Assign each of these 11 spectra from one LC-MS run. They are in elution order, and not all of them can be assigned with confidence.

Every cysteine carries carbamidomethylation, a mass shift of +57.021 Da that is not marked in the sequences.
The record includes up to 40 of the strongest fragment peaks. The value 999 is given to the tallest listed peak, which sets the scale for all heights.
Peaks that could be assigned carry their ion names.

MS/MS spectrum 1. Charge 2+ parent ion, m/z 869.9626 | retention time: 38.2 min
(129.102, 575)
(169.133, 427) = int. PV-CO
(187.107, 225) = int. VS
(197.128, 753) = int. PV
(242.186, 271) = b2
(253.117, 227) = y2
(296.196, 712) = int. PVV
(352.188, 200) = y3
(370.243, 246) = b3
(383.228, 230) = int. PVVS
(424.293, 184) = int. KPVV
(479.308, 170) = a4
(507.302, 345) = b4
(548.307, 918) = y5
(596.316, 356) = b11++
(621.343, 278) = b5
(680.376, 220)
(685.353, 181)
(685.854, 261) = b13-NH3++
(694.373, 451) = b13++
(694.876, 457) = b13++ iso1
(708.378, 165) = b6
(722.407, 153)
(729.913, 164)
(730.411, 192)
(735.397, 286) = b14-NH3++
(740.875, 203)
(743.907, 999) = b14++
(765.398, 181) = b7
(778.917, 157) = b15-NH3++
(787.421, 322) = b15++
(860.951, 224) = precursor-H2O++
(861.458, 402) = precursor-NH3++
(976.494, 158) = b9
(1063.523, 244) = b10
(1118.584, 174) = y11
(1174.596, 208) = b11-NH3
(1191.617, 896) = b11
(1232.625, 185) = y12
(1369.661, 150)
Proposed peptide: LKQHNSGPNSKPVVSF
Assignment confidence: firm, 99%
Not ruled out: -
Monoisotopic mass: 1737.9162 Da
Precursor error: -3.2 ppm
Residues whose order the peaks leave open: L1-K2, P8-N9, P12-V13

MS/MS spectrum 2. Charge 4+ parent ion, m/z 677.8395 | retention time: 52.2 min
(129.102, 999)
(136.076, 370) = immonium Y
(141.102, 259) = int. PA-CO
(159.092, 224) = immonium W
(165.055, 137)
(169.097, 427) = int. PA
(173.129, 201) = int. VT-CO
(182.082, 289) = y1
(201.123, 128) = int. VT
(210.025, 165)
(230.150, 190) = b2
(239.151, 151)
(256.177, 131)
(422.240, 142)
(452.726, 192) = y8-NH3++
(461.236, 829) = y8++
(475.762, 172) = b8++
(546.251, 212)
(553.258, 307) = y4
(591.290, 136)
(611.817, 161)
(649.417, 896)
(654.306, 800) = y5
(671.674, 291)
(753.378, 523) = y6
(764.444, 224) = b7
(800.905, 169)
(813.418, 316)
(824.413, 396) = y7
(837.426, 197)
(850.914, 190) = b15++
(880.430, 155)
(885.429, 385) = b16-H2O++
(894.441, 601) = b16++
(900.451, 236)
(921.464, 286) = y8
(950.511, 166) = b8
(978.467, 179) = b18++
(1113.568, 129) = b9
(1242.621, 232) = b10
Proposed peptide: KTLHGNIWYEKDGSASPAVTKDQY
Assignment confidence: firm, 99%
Not ruled out: -
Monoisotopic mass: 2707.3242 Da
Precursor error: +1.7 ppm
Residues whose order the peaks leave open: K1-T2, L3-I7, K11-A15, K21-Q23

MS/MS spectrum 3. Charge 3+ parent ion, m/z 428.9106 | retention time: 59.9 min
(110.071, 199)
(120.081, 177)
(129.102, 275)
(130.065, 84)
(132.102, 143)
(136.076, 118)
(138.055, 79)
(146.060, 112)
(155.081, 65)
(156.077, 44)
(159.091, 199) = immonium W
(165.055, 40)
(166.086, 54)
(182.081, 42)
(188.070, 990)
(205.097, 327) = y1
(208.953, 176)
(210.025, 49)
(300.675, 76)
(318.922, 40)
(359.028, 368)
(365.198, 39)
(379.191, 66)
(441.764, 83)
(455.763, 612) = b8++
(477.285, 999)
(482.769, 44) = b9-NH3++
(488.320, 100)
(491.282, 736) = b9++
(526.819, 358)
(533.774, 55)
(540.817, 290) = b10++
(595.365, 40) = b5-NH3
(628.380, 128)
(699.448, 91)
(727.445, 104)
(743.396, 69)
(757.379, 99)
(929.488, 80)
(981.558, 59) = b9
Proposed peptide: RSRVLPSNAVW
Assignment confidence: good, 90%
Not ruled out: -
Monoisotopic mass: 1283.7099 Da
Precursor error: +0.1 ppm
Residues whose order the peaks leave open: R1-N8

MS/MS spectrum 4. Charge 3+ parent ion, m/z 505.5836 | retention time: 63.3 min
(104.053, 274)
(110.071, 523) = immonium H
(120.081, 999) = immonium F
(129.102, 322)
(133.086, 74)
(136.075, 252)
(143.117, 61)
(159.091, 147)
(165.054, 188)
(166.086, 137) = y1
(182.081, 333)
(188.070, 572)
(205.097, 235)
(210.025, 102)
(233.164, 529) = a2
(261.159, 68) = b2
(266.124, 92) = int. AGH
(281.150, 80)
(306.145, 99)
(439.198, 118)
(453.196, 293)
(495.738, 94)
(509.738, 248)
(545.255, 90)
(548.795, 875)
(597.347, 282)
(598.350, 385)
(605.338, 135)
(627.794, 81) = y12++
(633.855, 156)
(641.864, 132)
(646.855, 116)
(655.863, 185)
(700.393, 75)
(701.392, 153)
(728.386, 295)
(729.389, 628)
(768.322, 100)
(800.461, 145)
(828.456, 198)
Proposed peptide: FIAGHETSANHLAF
Assignment confidence: tentative, 60%
Not ruled out: -

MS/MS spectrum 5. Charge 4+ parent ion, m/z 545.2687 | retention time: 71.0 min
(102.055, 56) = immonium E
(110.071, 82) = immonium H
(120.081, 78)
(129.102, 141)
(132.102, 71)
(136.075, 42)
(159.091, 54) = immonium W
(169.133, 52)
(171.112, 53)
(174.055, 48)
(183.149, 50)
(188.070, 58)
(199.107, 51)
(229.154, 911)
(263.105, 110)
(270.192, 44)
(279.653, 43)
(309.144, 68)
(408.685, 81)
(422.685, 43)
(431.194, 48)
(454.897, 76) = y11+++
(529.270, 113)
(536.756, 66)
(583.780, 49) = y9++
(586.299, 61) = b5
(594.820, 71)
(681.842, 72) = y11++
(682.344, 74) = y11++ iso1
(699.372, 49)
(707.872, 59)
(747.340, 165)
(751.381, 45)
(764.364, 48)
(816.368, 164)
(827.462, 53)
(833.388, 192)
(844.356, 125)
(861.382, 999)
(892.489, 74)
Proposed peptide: DTRNVTEPVKTLEEHSHW
Assignment confidence: tentative, 60%
Not ruled out: -

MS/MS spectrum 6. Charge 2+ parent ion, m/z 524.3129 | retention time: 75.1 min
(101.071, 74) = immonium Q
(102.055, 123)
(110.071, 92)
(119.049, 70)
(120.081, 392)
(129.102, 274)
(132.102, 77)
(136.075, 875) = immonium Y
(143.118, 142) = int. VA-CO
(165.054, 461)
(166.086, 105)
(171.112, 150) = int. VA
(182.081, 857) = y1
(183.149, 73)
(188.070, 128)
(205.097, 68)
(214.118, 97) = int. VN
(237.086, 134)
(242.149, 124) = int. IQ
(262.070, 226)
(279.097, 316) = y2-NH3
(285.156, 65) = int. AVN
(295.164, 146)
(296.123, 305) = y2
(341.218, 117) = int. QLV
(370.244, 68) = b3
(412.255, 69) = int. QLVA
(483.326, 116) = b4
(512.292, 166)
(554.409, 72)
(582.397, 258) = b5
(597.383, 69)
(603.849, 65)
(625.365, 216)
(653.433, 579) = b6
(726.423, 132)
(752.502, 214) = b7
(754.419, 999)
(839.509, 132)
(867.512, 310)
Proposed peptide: KIQLVAVNY
Assignment confidence: firm, 99%
Not ruled out: -
Monoisotopic mass: 1046.6124 Da
Precursor error: -1.1 ppm
Residues whose order the peaks leave open: K1-Q3

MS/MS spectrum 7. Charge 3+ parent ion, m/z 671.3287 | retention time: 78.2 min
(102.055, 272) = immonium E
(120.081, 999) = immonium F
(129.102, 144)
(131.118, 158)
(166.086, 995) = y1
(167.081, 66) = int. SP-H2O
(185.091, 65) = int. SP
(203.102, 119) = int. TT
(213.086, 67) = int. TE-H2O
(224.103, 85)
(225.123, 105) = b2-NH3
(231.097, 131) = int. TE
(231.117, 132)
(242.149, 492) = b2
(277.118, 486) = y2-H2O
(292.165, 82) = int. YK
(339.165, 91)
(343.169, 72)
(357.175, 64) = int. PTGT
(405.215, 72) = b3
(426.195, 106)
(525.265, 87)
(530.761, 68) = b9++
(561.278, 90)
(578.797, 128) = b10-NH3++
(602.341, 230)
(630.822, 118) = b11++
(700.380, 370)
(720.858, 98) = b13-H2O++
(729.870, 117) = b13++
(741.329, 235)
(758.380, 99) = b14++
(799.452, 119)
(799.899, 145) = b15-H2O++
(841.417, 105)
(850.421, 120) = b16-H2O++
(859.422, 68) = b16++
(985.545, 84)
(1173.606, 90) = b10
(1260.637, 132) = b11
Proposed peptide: IQYKEGFGHLSPTGTTEF
Assignment confidence: firm, 99%
Not ruled out: -
Monoisotopic mass: 2010.9687 Da
Precursor error: -2.2 ppm
Residues whose order the peaks leave open: I1-Q2, K4-H9, P12-T13

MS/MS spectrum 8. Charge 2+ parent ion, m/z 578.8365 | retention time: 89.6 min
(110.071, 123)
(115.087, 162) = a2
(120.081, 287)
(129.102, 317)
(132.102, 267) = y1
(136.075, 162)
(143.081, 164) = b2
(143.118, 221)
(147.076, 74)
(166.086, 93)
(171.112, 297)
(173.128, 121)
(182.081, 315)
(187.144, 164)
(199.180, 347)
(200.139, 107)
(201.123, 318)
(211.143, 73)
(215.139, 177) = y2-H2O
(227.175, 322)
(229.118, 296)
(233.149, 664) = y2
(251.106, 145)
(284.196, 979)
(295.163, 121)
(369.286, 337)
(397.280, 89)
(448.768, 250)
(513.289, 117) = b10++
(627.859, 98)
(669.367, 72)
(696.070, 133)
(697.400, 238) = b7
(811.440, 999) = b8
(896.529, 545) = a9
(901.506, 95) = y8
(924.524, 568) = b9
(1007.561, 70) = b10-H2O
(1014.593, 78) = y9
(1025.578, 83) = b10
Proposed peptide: AALGRLDNITL
Assignment confidence: firm, 99%
Not ruled out: -
Monoisotopic mass: 1155.6612 Da
Precursor error: -2.4 ppm
Residues whose order the peaks leave open: G4-D7

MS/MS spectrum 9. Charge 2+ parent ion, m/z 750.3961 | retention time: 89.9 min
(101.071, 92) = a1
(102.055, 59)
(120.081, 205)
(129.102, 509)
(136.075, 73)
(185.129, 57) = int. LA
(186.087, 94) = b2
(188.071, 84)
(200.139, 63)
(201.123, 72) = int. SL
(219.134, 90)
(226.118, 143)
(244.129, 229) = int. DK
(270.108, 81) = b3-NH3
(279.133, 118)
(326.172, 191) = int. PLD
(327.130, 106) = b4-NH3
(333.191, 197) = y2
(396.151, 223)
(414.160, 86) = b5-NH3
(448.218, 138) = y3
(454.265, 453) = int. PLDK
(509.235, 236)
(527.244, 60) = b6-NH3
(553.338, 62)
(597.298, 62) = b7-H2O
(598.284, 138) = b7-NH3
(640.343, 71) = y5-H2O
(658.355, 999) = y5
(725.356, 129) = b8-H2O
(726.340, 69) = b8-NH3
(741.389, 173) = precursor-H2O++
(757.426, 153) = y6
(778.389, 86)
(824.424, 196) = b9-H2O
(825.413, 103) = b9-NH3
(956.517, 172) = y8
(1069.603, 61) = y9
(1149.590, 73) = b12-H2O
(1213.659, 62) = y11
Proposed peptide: QGTGSLAQVPLDKW
Assignment confidence: firm, 99%
Not ruled out: -
Monoisotopic mass: 1498.7780 Da
Precursor error: -0.2 ppm
Residues whose order the peaks leave open: Q1-G2, G4-S5, A7-Q8, P10-L11, K13-W14

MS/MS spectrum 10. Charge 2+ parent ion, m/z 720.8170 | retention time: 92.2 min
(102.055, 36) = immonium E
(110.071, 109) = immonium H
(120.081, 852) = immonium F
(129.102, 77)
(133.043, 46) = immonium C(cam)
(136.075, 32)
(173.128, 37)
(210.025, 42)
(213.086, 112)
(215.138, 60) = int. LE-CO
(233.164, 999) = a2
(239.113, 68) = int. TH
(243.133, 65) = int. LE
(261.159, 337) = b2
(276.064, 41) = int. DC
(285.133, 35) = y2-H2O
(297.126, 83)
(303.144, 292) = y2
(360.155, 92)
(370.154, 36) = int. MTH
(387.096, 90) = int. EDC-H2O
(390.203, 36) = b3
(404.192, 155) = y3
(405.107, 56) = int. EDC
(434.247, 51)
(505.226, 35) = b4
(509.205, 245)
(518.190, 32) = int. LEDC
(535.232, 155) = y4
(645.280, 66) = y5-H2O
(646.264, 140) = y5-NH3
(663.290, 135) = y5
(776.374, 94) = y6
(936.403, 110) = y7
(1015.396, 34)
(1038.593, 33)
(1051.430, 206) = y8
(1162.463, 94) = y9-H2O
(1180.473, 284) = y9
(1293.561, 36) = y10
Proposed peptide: FLEDCIQMTHF
Assignment confidence: firm, 99%
Not ruled out: -
Monoisotopic mass: 1439.6214 Da
Precursor error: -1.3 ppm
Residues whose order the peaks leave open: H10-F11

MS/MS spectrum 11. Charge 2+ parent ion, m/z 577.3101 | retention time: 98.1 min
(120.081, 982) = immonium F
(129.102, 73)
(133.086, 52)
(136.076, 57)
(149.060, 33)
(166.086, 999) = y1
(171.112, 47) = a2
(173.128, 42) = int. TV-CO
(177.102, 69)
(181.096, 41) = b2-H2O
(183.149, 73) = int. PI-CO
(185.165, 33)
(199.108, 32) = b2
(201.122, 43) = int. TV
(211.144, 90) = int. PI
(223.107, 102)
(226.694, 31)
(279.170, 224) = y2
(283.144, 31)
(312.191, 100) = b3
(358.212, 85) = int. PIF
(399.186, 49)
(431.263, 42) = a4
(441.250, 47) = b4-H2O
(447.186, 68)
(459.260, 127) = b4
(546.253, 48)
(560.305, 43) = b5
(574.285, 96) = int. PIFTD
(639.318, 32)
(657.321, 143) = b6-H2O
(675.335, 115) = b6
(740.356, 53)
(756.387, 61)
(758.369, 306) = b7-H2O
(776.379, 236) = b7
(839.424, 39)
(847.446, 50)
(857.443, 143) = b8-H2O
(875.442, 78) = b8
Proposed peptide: TPIFTDTVIF
Assignment confidence: firm, 99%
Not ruled out: -
Monoisotopic mass: 1152.6067 Da
Precursor error: -0.9 ppm
Residues whose order the peaks leave open: T1-P2

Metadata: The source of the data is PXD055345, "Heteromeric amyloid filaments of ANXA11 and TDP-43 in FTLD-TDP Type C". Sampled organism(s): Homo sapiens. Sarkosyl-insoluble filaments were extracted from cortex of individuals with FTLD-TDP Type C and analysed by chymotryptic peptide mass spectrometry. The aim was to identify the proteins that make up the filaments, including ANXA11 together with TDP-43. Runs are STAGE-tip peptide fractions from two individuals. Experimental condition: material: prefrontal cortex, sarkosyl-insoluble filament extract; clinical group: FTLD-TDP type C; extract: sarkosyl-insoluble, chymotrypsin digest; fraction: 4. The protein sample was treated with chymotrypsin for digestion. Spectra were recorded on Q Exactive Plus using HCD fragmentation.